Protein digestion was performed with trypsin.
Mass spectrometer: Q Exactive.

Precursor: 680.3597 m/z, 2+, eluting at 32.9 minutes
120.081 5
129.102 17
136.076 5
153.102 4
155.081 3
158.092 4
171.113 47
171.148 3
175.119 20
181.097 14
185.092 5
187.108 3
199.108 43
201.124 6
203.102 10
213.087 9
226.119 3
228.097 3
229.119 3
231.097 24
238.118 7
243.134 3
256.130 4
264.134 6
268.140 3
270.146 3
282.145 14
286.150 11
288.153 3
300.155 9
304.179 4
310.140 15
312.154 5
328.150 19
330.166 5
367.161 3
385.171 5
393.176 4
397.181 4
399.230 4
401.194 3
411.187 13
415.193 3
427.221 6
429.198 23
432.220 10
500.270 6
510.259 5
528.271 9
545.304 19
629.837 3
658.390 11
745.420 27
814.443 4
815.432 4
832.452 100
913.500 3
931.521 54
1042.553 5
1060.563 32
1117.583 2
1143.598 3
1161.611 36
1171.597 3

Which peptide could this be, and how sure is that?
TPTEVSSILEQR
Estimated probability: 99%

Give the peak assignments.
158.092  y1-NH3+
171.113  a2+
175.119  y1+
181.097  b2-H2O+
187.108  int(VS)
199.108  b2+
201.124  int(SI)
203.102  int(TE-CO)
213.087  int(TE-H2O)
229.119  int(EV)
231.097  int(TE)
243.134  int(LE)
270.146  int(SSI-H2O)
282.145  b3-H2O+
286.150  y2-NH3+
288.153  int(SSI)
300.155  b3+
310.140  int(PTE-H2O)
312.154  int(TEV-H2O)
328.150  int(PTE)
330.166  int(TEV)
411.187  b4-H2O+
415.193  y3-NH3+
427.221  int(PTEV)
429.198  b4+
432.220  y3+
500.270  a5+
510.259  b5-H2O+
528.271  b5+
545.304  y4+
629.837  y11++
658.390  y5+
745.420  y6+
814.443  y7-H2O+
815.432  y7-NH3+
832.452  y7+
931.521  y8+
1042.553  y9-H2O+
1060.563  y9+
1143.598  y10-H2O+
1161.611  y10+

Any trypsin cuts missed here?
No site was missed.